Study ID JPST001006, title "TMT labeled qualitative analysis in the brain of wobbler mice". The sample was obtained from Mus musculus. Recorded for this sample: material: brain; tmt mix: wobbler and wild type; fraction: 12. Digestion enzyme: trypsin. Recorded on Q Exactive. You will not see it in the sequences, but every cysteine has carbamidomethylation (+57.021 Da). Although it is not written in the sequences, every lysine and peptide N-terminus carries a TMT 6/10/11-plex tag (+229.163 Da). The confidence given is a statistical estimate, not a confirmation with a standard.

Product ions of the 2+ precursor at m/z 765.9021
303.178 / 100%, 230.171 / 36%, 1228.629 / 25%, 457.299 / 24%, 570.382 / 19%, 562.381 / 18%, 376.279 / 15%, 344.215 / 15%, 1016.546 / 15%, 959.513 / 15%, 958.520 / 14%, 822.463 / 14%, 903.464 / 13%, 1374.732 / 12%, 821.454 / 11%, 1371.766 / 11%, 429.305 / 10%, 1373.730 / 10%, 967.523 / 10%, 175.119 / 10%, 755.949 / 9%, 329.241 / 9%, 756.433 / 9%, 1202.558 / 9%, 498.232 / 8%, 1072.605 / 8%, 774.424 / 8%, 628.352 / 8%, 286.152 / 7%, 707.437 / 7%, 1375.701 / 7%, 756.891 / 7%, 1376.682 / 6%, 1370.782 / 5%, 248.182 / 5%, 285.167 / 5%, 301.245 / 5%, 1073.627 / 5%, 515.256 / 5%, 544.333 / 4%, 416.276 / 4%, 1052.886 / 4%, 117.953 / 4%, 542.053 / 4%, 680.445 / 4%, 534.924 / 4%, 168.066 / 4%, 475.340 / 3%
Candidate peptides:
  VSQTEEIPDQR (99%)
Modifications: only the fixed ones
Formula: C61[13C]4H108N17[15N]O24
Theoretical neutral mass: 1529.7888 Da
Mass error: +0.5 ppm
Matched intensity: 49%
Bonds covered: 8 of 10
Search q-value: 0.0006
Source protein: Calmodulin-regulated spectrin-associated protein 1 (Camsap1, A2AHC3)
Observed mass: 1529.790 Da
Residues whose order the peaks leave open: T4-E5, P8-D9
Peak identities:
* 303.18 = y2
* 230.17 = intact tag
* 1228.63 = b9
* 1016.55 = b7
* 903.46 = b6
* 175.12 = y1
* 329.24 = b1
* 1202.56 = y10
* 498.23 = y4-17
* 774.42 = b5
* 628.35 = y5
* 286.15 = y2-17
* 756.89 = prec-18(2+)
* 285.17 = y2-18
* 301.25 = a1
* 515.26 = y4
* 544.33 = b3
* 416.28 = b2
Further peaks fit a co-eluting peptide: NIIHGSDSVK [z=2] - y1 376.28, b2 457.30, y3 562.38, b3 570.38, b4 707.44, y6 821.45, y7 958.52